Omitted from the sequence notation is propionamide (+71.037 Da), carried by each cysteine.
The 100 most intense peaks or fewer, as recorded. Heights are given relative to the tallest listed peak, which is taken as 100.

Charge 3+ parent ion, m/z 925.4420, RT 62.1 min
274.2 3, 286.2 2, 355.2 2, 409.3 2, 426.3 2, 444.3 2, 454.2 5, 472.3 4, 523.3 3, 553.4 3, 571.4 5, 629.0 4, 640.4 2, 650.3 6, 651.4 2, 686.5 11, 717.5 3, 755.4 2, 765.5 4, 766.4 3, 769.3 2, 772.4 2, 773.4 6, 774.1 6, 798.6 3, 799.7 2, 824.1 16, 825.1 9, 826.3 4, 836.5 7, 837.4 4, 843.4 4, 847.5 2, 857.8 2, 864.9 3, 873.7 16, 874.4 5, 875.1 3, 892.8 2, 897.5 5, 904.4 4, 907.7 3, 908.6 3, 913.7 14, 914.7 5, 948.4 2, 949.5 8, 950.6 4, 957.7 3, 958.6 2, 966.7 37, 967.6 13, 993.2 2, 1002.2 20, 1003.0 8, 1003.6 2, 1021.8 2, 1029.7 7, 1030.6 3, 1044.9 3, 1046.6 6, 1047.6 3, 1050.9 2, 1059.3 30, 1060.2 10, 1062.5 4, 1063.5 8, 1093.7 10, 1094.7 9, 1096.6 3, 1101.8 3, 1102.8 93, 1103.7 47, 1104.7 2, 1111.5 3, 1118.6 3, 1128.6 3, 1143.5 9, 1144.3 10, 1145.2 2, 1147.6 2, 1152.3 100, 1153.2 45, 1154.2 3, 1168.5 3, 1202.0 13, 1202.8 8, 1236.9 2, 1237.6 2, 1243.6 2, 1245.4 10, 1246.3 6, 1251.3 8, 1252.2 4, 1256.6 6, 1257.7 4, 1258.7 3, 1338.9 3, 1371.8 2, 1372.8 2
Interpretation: VGESVVSNAADVTCN(deam)GHILADFNDVR (0.90)
PTMs: deamidation on N15
Elemental formula: C116H184N34O43S
Theoretical neutral mass: 2773.2977 Da
Intensity explained: 60%
Measured neutral mass: 2773.304 Da
Fragment assignments:
| m/z | ion |
|---|---|
| 274.2 | y2 |
| 286.2 | b3 |
| 355.2 | b4-H2O |
| 454.2 | b5-H2O |
| 472.3 | b5 |
| 571.4 | b6 |
| 640.4 | b7-H2O |
| 650.3 | y5 |
| 651.4 | y5 M+1 |
| 686.5 | y12++ |
| 765.5 | y6 |
| 772.4 | b8 |
| 773.4 | y13++ |
| 824.1 | y14++ |
| 836.5 | y7 |
| 837.4 | y7 M+1 |
| 843.4 | b9 |
| 873.7 | y15++ or y24+++ |
| 897.5 | b10-NH3 |
| 913.7 | b18++ |
| 949.5 | y8 |
| 950.6 | y8 M+1 |
| 966.7 | y17++ |
| 1002.2 | y18++ |
| 1059.3 | y19++ |
| 1062.5 | y9 |
| 1093.7 | y20-H2O++ |
| 1102.8 | y20++ |
| 1111.5 | b12-NH3 |
| 1128.6 | b12 |
| 1143.5 | y21-H2O++ or y21-NH3++ |
| 1152.3 | y21++ |
| 1202.0 | y22++ |
| 1245.4 | y23++ |
| 1251.3 | b24++ |
| 1256.6 | y11 |
| 1257.7 | y11 M+1 |

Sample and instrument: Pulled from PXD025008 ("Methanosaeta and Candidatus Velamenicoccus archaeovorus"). The sample: run type: fraction series; organism: Methanosaeta and Candidatus Velamenicoccus archaeovorus (enrichment culture); material: cells; medium: methanogenic medium with limonene as carbon source; extract: 10 000 S pellet (10kS cells); fraction: gel slice 04. The digestion used trypsin. Fragmentation: CID; instrument: LTQ Orbitrap Velos. The fragment scans are low resolution (about ±0.5 m/z).